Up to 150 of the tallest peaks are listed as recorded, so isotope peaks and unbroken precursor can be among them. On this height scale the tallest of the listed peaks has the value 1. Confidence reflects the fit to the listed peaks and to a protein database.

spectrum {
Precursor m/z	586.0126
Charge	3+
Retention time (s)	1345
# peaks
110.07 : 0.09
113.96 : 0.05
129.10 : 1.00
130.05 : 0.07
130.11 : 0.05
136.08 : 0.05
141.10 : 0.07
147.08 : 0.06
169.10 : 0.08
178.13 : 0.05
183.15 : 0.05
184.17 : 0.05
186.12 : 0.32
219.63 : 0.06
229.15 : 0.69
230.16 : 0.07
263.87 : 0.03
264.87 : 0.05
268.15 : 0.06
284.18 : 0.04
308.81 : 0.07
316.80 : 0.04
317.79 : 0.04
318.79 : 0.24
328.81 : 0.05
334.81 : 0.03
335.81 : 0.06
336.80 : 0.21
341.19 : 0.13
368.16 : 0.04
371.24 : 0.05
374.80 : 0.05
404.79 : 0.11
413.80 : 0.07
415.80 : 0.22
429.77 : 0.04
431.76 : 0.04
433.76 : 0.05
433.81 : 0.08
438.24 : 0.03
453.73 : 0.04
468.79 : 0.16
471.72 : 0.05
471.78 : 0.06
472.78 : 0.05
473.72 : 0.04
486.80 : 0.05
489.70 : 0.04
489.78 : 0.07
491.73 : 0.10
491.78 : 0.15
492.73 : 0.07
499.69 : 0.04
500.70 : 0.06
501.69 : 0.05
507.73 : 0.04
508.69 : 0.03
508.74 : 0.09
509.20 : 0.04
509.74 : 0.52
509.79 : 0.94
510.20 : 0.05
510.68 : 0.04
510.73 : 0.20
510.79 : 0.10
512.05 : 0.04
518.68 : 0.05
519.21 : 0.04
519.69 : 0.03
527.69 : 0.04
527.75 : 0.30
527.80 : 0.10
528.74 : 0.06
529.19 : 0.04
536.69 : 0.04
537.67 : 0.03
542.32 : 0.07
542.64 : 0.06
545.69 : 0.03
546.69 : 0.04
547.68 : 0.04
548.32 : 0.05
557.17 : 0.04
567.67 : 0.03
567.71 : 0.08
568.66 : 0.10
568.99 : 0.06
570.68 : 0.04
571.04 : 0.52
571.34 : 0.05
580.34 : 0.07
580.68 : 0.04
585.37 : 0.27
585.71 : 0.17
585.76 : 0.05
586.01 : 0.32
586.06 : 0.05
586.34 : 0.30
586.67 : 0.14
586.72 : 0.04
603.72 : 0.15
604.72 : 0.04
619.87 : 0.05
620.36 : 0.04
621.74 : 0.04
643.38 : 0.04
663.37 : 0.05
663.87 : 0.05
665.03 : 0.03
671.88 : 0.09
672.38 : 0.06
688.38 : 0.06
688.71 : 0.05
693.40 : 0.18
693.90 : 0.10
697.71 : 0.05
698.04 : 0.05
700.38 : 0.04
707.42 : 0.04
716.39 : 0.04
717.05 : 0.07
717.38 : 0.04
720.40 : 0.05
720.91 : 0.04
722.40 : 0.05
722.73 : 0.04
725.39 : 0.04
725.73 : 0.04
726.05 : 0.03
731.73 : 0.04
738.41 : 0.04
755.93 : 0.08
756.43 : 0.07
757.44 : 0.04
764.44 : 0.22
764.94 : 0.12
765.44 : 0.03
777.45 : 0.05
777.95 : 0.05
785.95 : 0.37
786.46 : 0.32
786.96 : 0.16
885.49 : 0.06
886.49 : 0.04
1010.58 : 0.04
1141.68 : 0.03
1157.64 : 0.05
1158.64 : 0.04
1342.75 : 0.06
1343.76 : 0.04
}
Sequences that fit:
- GKGKFAIRPDKKSNPI [good, 90%]
Mods: none; Molecular formula: C79H134N24O21; Theoretical neutral mass: 1755.0155 Da; Mass error: +0.2 ppm; Explained intensity: 24%; Bonds covered: 7 of 15; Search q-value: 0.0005; From protein: NADH-cytochrome b5 reductase 3 (CYB5R3, P00387); Observed mass: 1755.016 Da; Stretches of unproven order: G1-K2, G3-K4, A6-I7, P9-S13, P15-I16
What each peak is:
229.15	y2
527.80	y9(2+)
619.87	y11(2+)
693.40	y12(2+)
785.95	y14(2+)
186.12	b2
371.24	b4
429.77	b8(2+)
707.42	b13(2+)
764.44	b14(2+)
777.45	y14-17(2+)
169.10	b2-17
755.93	b14-17(2+)
586.01	p(3+)
230.16	y2 iso1
620.36	y11(2+) iso1
693.90	y12(2+) iso1
756.43	b14-17(2+) iso1
764.94	b14(2+) iso1
765.44	b14(2+) iso2
777.95	y14-17(2+) iso1
786.46	y14(2+) iso1
786.96	y14(2+) iso2

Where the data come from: Sample from Homo sapiens. HLA class I (W6/32) and class II (Tü39, L243) peptide complexes immunoaffinity purified from tissue; peptides analysed by reversed-phase nanoLC-MS/MS on LTQ Orbitrap, five technical replicates per sample; Proteome Discoverer search, unspecific cleavage, 5% FDR. Sample details: material: tumor tissue; clinical group: clear cell renal cell carcinoma; extract: HLA class II peptides (Tü39 and L243 immunoprecipitation). Measurement was carried out with no protease digestion. The fragmentation method was HCD, and the measurements were made on LTQ Orbitrap.